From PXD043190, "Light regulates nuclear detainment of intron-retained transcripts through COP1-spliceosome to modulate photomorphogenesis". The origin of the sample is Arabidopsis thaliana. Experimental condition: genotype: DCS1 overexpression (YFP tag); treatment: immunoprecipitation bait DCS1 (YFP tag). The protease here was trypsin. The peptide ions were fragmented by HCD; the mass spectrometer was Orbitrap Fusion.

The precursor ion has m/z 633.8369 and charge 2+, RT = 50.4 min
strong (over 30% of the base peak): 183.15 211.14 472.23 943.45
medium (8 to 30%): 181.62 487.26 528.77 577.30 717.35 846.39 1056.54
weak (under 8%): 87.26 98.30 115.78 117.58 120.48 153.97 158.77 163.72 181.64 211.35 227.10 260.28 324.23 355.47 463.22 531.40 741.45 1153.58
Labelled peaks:
183.15 a2
211.14 b2
227.10 internal PE
324.23 b3
463.22 y8-H2O(2+)
472.23 y8(2+)
487.26 y4
528.77 y9(2+)
577.30 y10(2+)
717.35 y6
846.39 y7
943.45 y8
1056.54 y9
1153.58 y10
Candidate: IPLPETETPNR - 99%
Chemical formula: C55H91N15O19
Precursor error: -1.8 ppm
Matched intensity: 83%
Backbone bonds with an ion: 6 of 10
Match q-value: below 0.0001
Order taken from the database: T6-E7, T8-R11